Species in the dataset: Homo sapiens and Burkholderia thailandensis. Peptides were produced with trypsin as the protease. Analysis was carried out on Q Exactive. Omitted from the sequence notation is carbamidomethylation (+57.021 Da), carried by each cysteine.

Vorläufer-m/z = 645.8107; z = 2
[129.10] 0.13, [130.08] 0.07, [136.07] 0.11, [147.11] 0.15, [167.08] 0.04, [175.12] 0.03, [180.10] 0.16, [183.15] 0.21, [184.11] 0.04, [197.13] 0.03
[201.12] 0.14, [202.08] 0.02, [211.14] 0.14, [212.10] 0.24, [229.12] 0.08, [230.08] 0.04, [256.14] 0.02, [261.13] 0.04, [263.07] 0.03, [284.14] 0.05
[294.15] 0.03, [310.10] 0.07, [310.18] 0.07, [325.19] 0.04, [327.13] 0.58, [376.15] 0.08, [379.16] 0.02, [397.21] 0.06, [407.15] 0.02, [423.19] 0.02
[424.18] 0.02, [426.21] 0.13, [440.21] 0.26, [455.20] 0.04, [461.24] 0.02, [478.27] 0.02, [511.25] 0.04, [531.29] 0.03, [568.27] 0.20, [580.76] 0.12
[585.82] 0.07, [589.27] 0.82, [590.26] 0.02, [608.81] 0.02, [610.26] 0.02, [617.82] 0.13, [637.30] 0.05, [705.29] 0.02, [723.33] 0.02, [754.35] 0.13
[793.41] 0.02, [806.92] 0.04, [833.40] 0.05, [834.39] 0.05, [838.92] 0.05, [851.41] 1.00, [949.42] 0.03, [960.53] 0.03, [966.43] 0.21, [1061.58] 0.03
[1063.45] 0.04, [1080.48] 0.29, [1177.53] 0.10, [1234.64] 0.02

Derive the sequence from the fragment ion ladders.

Precursor m/z 645.8107 at 2+ works out to 1289.607 Da neutral mass.

The y series is read from the C-terminus and starts from water plus a proton (19.018):
y1 147.11: +128.09 = K
y2 310.18: +163.07 = Y
y3 397.21: +87.03 = S
y4 511.25: +114.04 = N
y5 568.27: +57.02 = G
y6 754.35: +186.08 = W
y7 851.41: +97.06 = P
y8 966.43: +115.02 = D
y9 1080.48: +114.05 = N
y10 1177.53: +97.05 = P
From the last y ion to the intact peptide (MH+): 113.08 = L/I

b series, read from the N-terminus, beginning at a proton (1.007):
b2 211.14: +210.13 = a gap that could be L/I + P
b3 325.19: +114.05 = N
b4 440.21: +115.02 = D

Assigned peptide LPNDPWGNSYK, theoretical mass 1289.604 Da. The mass differences alone cannot distinguish L from I.

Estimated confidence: 0.99
Matched peaks:
* 130.08 = y1-NH3
* 136.07 = immonium Y
* 147.11 = y1
* 183.15 = a2
* 184.11 = internal PN-CO
* 211.14 = b2
* 212.10 = internal PN
* 230.08 = internal ND
* 256.14 = internal PW-CO
* 284.14 = internal PW
* 310.18 = y2
* 325.19 = b3
* 327.13 = internal PND
* 397.21 = y3
* 423.19 = b4-NH3
* 424.18 = internal PNDP
* 426.21 = y7 2+
* 440.21 = b4
* 455.20 = internal PWGN
* 511.25 = y4
* 568.27 = y5
* 580.76 = y10-NH3 2+
* 589.27 = y10 2+
* 610.26 = internal PNDPW
* 637.30 = p-NH3 2+
* 705.29 = internal PWGNSY
* 754.35 = y6
* 833.40 = y7-H2O
* 851.41 = y7
* 966.43 = y8
* 1063.45 = y9-NH3
* 1080.48 = y9
* 1177.53 = y10